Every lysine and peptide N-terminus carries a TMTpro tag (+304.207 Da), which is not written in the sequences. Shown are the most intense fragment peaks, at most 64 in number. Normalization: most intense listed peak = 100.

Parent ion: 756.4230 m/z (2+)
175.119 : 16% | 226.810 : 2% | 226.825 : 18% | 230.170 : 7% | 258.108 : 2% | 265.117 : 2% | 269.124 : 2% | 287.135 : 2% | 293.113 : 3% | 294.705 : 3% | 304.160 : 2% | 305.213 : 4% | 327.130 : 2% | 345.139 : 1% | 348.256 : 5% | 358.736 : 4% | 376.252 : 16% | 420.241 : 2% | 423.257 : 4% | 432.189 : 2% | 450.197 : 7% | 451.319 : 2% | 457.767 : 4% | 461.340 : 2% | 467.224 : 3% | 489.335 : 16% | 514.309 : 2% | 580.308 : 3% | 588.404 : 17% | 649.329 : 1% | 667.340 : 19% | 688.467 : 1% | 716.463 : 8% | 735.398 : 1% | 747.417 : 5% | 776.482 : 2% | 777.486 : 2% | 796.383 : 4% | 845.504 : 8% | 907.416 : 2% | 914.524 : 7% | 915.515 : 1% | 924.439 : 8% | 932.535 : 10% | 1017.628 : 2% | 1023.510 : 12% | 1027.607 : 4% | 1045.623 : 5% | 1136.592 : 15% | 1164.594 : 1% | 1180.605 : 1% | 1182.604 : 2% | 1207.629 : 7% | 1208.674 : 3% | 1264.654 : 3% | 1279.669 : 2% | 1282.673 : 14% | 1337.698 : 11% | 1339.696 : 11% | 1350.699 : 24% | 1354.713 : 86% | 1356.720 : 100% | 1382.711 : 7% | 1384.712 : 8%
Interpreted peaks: y1 +R 175.119; y2 +E 304.160; y3 +Y 467.224; y4 +I 580.308; y5 +S 667.340; y6 +E 796.383; y7 +Q 924.439; y8 +V 1023.510; y9 +L 1136.592; b1 +A 376.252; b2 +L 489.335; b3 +V 588.404; b4 +Q 716.463; b5 +E 845.504; b6 +S 932.535; b7 +I 1045.623; b8 +Y 1208.674; y2-NH3 287.135; y3-NH3 450.197; y5-H2O 649.329; y7-NH3 907.416; b6-H2O 914.524; b6-NH3 915.515; b7-H2O 1027.607; a1 348.256; a2 461.340; a4 688.467; a7 1017.628; p-H2O^2+ 747.417; internal-QES-H2O 327.130; internal-QES 345.139; whole tag 305.213
Possible identities:
  ALVQESIYER (99%)
Chemical formula: C61[13C]7H111N15[15N]2O21 | Precursor error: -0.1 ppm | Share of listed intensity explained: 39% | Stretches of unproven order: none

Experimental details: Digestion enzyme: trypsin. Data were collected on Orbitrap Fusion Lumos.